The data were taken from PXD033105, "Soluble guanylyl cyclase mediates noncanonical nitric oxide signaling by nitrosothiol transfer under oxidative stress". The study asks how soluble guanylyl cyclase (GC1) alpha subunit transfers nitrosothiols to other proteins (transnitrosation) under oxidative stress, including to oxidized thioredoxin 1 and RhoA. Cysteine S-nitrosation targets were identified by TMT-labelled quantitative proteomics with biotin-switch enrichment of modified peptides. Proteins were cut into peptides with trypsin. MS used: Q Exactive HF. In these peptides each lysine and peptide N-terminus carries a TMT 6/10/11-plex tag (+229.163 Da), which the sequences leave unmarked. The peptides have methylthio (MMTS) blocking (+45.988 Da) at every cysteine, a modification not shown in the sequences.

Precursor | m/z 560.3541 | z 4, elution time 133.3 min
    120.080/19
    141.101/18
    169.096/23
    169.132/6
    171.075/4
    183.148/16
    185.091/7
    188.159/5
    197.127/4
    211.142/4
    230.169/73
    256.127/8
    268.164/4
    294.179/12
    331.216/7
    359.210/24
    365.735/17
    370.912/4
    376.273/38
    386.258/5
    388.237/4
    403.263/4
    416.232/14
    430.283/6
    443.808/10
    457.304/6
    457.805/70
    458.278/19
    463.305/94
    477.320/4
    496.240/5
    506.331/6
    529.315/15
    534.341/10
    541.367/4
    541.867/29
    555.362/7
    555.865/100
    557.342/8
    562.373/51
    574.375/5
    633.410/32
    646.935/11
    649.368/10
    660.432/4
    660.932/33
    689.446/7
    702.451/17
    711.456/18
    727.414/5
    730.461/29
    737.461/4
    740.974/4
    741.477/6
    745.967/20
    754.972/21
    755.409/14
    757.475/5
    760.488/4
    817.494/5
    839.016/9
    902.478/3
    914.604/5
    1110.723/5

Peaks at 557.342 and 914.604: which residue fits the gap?
The two peaks differ by 357.262; this matches lysine (K) with a TMT 6/10/11-plex tag, residue mass 357.258.

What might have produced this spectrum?
- EVVKPVPITSPAVSK: near certain

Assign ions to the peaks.
555.865: b6^2+, 463.305: y2, 230.169: cleaved tag, 457.805: b4^2+, 562.373: y3, 376.273: y1, 660.932: b8^2+, 633.410: y4, 730.461: y5, 359.210: b1, 169.096: internal-PA, 754.972: b10^2+, 745.967: b10-H2O^2+, 458.278: b2, 711.456: b9^2+, 141.101: internal-PA-CO, 365.735: y5^2+, 702.451: b9-H2O^2+, 183.148: internal-PI-CO, 294.179: internal-PVP, 839.016: b12^2+, 557.342: b3, 256.127: internal-SPA, 331.216: a1, 185.091: internal-SP, 430.283: a2, 506.331: b5^2+, 169.132: internal-PV-CO, 914.604: b4, 817.494: y6, 1110.723: b6, 211.142: internal-PI, 268.164: internal-PAV, 197.127: internal-PV